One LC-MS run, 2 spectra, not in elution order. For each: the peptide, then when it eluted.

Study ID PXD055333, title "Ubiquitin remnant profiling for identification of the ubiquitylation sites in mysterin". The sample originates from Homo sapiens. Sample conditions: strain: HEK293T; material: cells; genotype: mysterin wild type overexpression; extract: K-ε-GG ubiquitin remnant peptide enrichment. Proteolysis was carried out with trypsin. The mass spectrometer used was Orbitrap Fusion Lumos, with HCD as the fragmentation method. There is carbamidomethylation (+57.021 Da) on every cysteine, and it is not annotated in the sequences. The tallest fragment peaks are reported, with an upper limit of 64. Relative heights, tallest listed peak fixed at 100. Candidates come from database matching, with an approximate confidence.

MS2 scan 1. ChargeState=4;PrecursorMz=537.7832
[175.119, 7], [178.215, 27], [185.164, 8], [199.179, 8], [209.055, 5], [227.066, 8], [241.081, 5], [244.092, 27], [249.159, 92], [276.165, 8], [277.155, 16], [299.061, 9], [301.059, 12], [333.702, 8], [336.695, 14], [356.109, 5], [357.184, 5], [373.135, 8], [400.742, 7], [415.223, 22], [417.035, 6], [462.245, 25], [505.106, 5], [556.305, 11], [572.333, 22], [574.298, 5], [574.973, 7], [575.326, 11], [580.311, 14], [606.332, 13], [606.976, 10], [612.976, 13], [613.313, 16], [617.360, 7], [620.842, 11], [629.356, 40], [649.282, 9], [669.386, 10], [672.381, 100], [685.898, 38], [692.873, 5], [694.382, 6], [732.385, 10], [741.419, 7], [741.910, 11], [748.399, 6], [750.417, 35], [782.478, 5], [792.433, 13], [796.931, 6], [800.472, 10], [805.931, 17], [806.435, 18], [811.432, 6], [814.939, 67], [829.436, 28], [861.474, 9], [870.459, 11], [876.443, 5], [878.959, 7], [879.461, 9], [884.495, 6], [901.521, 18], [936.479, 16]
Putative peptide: YIDQEELNK(gg)TKPIWTR
Estimated confidence: 0.99
Next best: n/a
Fragment annotation: y1 (175.12); y2 (276.17); y3 (462.25); y4 (575.33); y5 (672.38); y5 2+ (336.70); y6 (800.47); y6 2+ (400.74); y7 (901.52); y8 2+ (572.33); y9 2+ (629.36); y10 2+ (685.90); y11 2+ (750.42); y12 2+ (814.94); y13 2+ (878.96); y14 2+ (936.48); b2 (277.16); b5 (649.28); y7-NH3 (884.50); y9-NH3 2+ (620.84); y11-H2O 2+ (741.42); y11-NH3 2+ (741.91); y12-H2O 2+ (805.93); y12-NH3 2+ (806.44); y13-NH3 2+ (870.46); a2 (249.16); internal-DQ (244.09); internal-DQE (373.14); y13 2+ iso1 (879.46)
Eluted at 61.7 min

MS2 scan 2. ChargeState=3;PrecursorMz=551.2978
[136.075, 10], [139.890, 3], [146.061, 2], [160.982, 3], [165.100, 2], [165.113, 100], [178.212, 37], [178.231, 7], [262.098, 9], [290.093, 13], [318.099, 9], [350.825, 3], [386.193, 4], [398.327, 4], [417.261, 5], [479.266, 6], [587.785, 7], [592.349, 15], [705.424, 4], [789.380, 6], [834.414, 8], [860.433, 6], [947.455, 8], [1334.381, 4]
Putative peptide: HEVLLISAEQDK(gg)R
Estimated confidence: 0.99
Next best: n/a
Fragment annotation: y2 (417.26); y5 (789.38); y6 (860.43); y7 (947.46); b4 (479.27); b5 (592.35); b6 (705.42); y5-H2O 2+ (386.19)
Eluted at 48.6 min